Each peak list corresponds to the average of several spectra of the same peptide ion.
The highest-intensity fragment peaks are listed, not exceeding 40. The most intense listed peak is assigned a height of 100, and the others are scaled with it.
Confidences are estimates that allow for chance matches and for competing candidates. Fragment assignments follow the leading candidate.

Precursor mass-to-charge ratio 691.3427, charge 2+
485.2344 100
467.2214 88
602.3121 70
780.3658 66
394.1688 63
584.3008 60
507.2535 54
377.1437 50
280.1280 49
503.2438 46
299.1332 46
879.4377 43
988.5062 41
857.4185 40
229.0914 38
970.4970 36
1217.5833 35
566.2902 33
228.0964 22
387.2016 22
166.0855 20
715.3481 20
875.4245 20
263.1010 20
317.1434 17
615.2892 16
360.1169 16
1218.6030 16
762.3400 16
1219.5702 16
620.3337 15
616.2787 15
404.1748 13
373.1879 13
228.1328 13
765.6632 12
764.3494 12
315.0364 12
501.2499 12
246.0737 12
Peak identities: 166.0855 [y1+] | 280.1280 [y2+] | 394.1688 [y3+] | 507.2535 [y4+] | 620.3337 [y5+] | 780.3658 [y6+] | 879.4377 [y7+] | 317.1434 [b4+] | 404.1748 [b5+] | 503.2438 [b6+] | 602.3121 [b7+] | 762.3400 [b8+] | 875.4245 [b9+] | 988.5062 [b10+] | 263.1010 [y2-NH3+] | 377.1437 [y3-NH3+] | 228.0964 [b3-H2O+] | 299.1332 [b4-H2O+] | 485.2344 [b6-H2O+] | 584.3008 [b7-H2O+] | 857.4185 [b9-H2O+] | 970.4970 [b10-H2O+] | 228.1328 [internal LN] | 229.0914 [internal NN] | 373.1879 [internal VC[+57.0215]L] | 387.2016 [internal C[+57.0215]LL] | 501.2499 [internal C[+57.0215]LLN]
Rank 1: SGTASVVC[+57.0215]LLNNF (prob. 99%)
Modified residues: carbamidomethylation on C8; Monoisotopic mass: 1380.6708 Da; Explained intensity: 77%; Bond coverage: 9 of 12; Order taken from the database: S1-A4

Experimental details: Fragmented by HCD.